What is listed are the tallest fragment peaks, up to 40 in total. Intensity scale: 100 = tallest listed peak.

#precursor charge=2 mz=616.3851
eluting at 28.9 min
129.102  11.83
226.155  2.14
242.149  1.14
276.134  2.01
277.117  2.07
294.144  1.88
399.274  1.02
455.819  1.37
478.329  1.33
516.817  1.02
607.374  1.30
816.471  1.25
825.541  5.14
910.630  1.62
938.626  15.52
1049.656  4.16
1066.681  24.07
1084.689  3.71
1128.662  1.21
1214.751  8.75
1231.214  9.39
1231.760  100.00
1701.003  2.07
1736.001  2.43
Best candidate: KKRKGQVIQF (fairly confident, 90%)
PTMs: none; Molecular formula: C56H98N18O13; Monoisotopic mass: 1230.7561 Da; Mass error: -0.3 ppm; Cleavages seen: 3 of 9; Neutral mass: 1230.756 Da; Order not fixed by the main ion series: K1-V7
Ion assignments: 294.14 -> y2 | 825.54 -> b7 | 938.63 -> b8 | 1066.68 -> b9 | 276.13 -> y2-H2O | 277.12 -> y2-NH3 | 1049.66 -> b9-NH3 | 910.63 -> a8 | 607.37 -> precursor-H2O^2 | 1231.76 -> precursor

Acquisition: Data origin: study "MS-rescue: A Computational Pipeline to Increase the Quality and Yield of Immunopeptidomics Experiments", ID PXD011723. Origin (species): Homo sapiens. Sample conditions: strain: Jurkat; material: cells; health: T-cell acute lymphoblastic leukemia; treatment: lysis with sodium deoxycholate; dose: 0.25% (w/v); extract: HLA class I immunoprecipitation (W6/32); fraction: pooled odd fractions. The peptides under study were measured in the absence of a protease digestion step. Mass spectrometer used: Orbitrap Fusion Lumos.